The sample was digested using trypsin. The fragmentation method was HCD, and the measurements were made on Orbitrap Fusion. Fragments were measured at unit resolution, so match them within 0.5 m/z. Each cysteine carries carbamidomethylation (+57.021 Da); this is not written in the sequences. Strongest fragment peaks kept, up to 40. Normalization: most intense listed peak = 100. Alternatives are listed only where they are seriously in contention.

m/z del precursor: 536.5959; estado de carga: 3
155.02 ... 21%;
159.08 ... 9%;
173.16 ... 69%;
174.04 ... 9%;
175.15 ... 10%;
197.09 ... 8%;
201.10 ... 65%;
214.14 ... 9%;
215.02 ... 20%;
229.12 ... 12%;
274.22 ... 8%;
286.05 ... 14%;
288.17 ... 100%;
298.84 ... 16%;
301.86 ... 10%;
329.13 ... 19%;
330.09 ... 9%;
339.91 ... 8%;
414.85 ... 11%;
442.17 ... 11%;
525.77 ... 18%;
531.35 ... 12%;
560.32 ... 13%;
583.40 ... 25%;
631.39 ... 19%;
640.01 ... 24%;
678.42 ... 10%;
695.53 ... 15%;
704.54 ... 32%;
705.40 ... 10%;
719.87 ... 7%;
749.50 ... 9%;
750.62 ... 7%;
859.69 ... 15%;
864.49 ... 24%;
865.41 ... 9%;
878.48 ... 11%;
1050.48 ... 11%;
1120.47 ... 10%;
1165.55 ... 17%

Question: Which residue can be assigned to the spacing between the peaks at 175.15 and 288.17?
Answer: Gap: 113.02 | Match: leucine or isoleucine (L/I) | Residue mass: 113.08

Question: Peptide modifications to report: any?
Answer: No reportable modification.

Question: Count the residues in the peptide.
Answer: Residue count: 13.

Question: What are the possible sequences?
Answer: {"AEEIDWDAFKDIR": "very high"}

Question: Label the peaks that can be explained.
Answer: 159.08 (immonium W) | 173.16 (a2) | 175.15 (y1) | 201.10 (b2) | 288.17 (y2) | 339.91 (y5 2+) | 525.77 (y8 2+) | 531.35 (y4) | 583.40 (y9 2+) | 640.01 (y10 2+) | 678.42 (y5) | 695.53 (y11-H2O 2+) | 704.54 (y11 2+) | 749.50 (y6) | 864.49 (y7) | 865.41 (y7 isotope) | 1050.48 (y8) | 1165.55 (y9)

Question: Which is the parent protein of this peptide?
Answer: 4-hydroxy-3-methylbut-2-enyl diphosphate reductase (ispH, A0A1P8QTY5), residues 274 to 286.

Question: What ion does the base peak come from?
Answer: The peak at m/z 288.17 is assigned to y2, which represents the last 2 residues (IR), charge 1+.

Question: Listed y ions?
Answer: y1, y2, y4, y5, y6, y7, y8, y9, y10 and y11.